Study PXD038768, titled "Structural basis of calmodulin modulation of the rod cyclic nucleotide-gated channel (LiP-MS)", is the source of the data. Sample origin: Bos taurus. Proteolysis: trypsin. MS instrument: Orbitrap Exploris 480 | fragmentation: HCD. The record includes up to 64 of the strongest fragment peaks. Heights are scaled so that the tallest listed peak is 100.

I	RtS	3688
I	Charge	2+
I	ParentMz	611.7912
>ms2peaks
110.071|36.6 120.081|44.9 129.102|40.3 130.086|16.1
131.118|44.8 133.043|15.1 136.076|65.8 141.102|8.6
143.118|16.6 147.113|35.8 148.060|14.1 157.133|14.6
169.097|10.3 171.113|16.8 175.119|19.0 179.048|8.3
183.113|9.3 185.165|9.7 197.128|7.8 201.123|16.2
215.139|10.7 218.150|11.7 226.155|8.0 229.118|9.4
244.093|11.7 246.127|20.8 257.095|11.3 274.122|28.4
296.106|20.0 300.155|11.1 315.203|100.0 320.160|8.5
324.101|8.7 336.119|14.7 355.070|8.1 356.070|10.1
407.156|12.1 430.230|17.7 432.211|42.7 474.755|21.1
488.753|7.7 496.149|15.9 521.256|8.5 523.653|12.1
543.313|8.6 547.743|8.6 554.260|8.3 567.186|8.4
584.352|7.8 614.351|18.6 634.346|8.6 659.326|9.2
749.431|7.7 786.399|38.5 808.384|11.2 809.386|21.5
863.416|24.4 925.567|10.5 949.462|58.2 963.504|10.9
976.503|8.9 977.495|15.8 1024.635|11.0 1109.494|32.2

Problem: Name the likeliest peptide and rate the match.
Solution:
1) IC[+57.0215]YD[+57.0215]ALDPAK - 90%

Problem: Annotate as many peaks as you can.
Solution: y1-H2O at 129.102, y1-NH3 at 130.086, immonium C(cam) at 133.043, immonium Y at 136.076, y1 at 147.113, y2-NH3 at 201.123, y2 at 218.150, a2 at 246.127, b2 at 274.122, internal-ALD at 300.155, y3 at 315.203, internal-YD[+57.0215]A at 407.156, y4 at 430.230, internal-C[+57.0215]YD[+57.0215] at 496.149, y5 at 543.313, internal-C[+57.0215]YD[+57.0215]A at 567.186, y6 at 614.351, y7 at 786.399, y8 at 949.462, y9 at 1109.494

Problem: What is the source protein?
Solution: Peripherin-2 (PRPH2, P17810), residues 81 to 90.

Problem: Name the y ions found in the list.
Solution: y1, y2, y3, y4, y5, y6, y7, y8 and y9.